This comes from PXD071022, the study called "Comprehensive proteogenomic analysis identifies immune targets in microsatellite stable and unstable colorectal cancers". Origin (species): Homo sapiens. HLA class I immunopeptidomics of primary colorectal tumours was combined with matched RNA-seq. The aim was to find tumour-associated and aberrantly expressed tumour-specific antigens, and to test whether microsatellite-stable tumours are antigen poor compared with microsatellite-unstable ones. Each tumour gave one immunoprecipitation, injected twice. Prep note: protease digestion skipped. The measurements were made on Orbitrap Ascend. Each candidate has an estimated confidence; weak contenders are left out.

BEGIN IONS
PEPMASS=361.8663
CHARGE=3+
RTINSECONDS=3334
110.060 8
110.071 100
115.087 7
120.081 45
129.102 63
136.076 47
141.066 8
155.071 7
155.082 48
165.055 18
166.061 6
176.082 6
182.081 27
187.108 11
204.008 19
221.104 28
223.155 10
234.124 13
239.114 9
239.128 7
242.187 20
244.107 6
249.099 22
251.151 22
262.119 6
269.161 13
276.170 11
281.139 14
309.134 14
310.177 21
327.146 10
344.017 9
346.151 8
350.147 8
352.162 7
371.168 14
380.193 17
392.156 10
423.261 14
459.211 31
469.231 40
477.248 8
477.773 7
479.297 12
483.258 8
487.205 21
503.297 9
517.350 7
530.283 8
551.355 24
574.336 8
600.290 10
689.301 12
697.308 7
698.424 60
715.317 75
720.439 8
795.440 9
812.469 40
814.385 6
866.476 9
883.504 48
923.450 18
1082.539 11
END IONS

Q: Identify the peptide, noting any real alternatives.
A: EAANFKLKY (prob. 0.99)

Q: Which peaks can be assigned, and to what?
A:
120.081  imm(F)
136.076  imm(Y)
182.081  y1
310.177  y2
423.261  y3
477.773  y8²⁺
503.297  NFKL internal
517.350  FKLK internal
551.355  y4
698.424  y5
795.440  y6-NH3
812.469  y6
866.476  y7-NH3
883.504  y7

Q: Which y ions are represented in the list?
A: y1, y2, y3, y4, y5, y6, y7 and y8.

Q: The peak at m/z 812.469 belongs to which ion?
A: The ion at m/z 812.469 is y6, corresponding to the last 6 residues (NFKLKY), charge 1+.

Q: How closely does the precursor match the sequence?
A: +0.9 ppm, based on a calculated m/z of 361.8660.